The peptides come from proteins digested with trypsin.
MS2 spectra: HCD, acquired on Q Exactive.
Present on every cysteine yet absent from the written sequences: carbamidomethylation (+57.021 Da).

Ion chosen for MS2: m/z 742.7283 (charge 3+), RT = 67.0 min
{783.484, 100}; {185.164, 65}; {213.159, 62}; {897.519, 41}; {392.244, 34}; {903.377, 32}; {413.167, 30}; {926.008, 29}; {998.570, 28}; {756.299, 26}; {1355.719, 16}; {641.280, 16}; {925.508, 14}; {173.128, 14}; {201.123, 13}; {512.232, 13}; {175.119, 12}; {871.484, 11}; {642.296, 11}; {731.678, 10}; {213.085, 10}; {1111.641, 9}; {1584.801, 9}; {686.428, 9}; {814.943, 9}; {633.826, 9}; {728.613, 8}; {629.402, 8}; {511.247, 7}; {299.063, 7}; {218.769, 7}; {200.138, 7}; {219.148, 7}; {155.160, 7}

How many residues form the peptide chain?
Residues: 19.

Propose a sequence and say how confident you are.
{"VIFPDAEVEDITNPGLK[GG]VR": "almost certain, 99%"}

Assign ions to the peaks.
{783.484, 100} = y6; {185.164, 65} = a2; {213.159, 62} = b2; {897.519, 41} = y7; {392.244, 34} = y6++; {903.377, 32} = unassigned; {413.167, 30} = internal-PDAE; {926.008, 29} = unassigned; {998.570, 28} = y8; {756.299, 26} = unassigned; {1355.719, 16} = y11; {641.280, 16} = unassigned; {925.508, 14} = unassigned; {173.128, 14} = unassigned; {201.123, 13} = unassigned; {512.232, 13} = internal-PDAEV; {175.119, 12} = y1; {871.484, 11} = unassigned; {642.296, 11} = unassigned; {731.678, 10} = unassigned; {213.085, 10} = internal-PD; {1111.641, 9} = y9; {1584.801, 9} = unassigned; {686.428, 9} = y5; {814.943, 9} = unassigned; {633.826, 9} = unassigned; {728.613, 8} = unassigned; {629.402, 8} = y4; {511.247, 7} = unassigned; {299.063, 7} = unassigned; {218.769, 7} = unassigned; {200.138, 7} = unassigned; {219.148, 7} = unassigned; {155.160, 7} = unassigned

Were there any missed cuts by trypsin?
None present.

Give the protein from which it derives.
Mitochondrial tRNA methylthiotransferase CDK5RAP1 (Cdk5rap1, Q8BTW8), residues 532 to 550.

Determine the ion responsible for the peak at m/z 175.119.
m/z 175.119 corresponds to y1, i.e. the last residue (R), charge 1+.